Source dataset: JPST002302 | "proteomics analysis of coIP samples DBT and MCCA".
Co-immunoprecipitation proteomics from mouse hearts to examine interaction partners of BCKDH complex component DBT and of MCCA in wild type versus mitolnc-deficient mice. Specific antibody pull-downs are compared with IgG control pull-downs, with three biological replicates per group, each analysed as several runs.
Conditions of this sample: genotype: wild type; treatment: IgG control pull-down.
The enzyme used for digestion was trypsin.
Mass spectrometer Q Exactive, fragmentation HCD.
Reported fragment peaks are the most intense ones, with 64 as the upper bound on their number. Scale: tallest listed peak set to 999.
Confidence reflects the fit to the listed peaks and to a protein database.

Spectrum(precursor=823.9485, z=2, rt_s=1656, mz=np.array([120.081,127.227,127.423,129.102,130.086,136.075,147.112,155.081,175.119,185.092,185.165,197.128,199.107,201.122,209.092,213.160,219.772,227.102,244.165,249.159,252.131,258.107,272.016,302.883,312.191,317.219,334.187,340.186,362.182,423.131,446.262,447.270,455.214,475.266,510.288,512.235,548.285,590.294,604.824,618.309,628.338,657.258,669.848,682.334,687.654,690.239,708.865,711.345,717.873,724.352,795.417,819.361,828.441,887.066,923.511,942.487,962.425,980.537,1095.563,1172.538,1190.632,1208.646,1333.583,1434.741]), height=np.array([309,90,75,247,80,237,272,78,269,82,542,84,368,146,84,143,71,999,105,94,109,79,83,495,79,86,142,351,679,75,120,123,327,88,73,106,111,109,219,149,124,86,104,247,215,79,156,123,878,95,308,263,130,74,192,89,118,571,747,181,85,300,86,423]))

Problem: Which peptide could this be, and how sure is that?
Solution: VIPELN(deam)GKLTGMAFR [99%]

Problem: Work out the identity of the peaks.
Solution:
175.119 y1
682.334 y6
795.417 y7
923.511 y8
980.537 y9
1095.563 y10
548.285 y10++
1208.646 y11
604.824 y11++
1434.741 y13
717.873 y13++
213.160 b2
1190.632 y11-H2O
708.865 y13-H2O++
185.165 a2
199.107 int PE-CO
209.092 int PE-H2O
227.102 int PE
340.186 int IPE
455.214 int PELN(deam)
512.235 int PELN(deam)G
120.081 F immonium

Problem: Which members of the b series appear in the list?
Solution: b2.

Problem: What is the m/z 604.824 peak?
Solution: m/z 604.824 is assigned as y11++, that is, the last 11 residues (LNGKLTGMAFR), charge 2+.

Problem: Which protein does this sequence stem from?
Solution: Glyceraldehyde-3-phosphate dehydrogenase (Gapdh, P16858), residues 218 to 232 (not unique: other genes encoding it, 3).